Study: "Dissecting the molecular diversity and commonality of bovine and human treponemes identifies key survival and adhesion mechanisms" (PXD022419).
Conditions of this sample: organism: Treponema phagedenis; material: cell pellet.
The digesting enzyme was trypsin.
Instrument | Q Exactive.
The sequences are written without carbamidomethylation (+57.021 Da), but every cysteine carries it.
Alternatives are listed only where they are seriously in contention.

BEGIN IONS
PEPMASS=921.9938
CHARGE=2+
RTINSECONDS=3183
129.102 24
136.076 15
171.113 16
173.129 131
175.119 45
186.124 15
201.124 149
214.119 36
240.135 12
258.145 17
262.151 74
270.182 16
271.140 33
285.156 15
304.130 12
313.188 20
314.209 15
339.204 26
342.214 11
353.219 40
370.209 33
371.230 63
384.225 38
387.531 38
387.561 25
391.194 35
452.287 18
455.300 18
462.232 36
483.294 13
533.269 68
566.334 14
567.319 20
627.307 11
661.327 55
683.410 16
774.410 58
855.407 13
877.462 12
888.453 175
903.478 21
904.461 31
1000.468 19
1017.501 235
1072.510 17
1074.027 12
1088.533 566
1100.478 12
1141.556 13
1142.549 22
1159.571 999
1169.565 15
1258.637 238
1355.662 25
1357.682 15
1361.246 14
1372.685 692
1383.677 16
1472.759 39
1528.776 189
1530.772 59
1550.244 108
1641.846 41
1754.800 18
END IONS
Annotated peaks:
175.12 → y1
262.15 → y2
391.19 → y3
462.23 → y4
533.27 → y5
661.33 → y6
774.41 → y7
888.45 → y8
1017.50 → y9
1088.53 → y10
1159.57 → y11
1258.64 → y12
201.12 → b2
314.21 → b3
371.23 → b4
1000.47 → y9-NH3
1141.56 → y11-H2O
1142.55 → y11-NH3
1355.66 → y13-H2O
353.22 → b4-H2O
452.29 → b5-H2O
567.32 → b6-H2O
173.13 → a2
171.11 → int IG
270.18 → int VIG
271.14 → int QAA
313.19 → int LQA
384.23 → int LQAA
Shortlist:
1) TVIGVDVAAENLQAAESR | 90%
Mods: none
Formula: C77H131N23O29
Calculated mass: 1841.9483 Da
Mass error: +13.4 ppm
Bonds covered: 15 of 17
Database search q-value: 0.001
Protein: Flagellin (flaB2, A0A7T6XCK4)
Order not fixed by the main ion series: T1-V2, V5-D6